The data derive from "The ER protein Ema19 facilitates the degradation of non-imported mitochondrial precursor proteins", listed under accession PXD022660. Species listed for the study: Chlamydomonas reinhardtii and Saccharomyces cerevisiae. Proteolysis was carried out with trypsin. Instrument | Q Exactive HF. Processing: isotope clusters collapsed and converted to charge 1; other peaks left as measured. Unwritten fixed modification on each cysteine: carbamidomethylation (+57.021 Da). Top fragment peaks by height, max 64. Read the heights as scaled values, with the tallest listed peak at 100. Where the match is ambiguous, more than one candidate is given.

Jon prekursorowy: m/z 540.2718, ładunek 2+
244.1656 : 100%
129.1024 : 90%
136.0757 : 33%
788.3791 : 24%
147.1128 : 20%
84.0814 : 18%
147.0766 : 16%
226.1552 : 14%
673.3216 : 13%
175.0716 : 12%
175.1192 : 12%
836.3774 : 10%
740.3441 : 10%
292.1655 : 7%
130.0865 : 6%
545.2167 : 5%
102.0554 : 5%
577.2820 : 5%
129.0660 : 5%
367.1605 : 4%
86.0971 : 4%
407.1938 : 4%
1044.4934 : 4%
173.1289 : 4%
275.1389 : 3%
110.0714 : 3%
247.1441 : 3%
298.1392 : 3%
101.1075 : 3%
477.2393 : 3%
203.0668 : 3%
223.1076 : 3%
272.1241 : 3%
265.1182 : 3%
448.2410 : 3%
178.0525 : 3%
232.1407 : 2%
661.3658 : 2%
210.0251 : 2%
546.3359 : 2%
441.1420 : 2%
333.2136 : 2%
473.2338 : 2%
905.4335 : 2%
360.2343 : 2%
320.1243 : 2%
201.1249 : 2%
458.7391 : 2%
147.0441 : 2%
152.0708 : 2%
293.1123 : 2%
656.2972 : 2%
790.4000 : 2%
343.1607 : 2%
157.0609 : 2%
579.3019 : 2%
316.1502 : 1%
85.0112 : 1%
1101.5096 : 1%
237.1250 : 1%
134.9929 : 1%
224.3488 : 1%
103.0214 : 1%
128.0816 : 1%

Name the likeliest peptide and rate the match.
YKDSINDPK, probability 0.99

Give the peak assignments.
  147.1128 y1
  244.1656 y2
  473.2338 y4
  788.3791 y7
  458.7391 y8^2+
  292.1655 b2
  407.1938 b3
  836.3774 b7
  129.1024 y1-18
  130.0865 y1-17
  226.1552 y2-18
  275.1389 b2-17
  173.1289 int(SI-28)
  175.0716 int(DS-28)
  201.1249 int(SI)
  203.0668 int(DS)
  298.1392 int(DSI-18)
  316.1502 int(DSI)
  343.1607 int(IND)
  84.0814 immonium K-17
  86.0971 immonium L/I
  101.1075 immonium K
  136.0757 immonium Y

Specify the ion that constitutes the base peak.
What appears at m/z 244.1656 is y2, namely the last 2 residues (PK), charge 1+.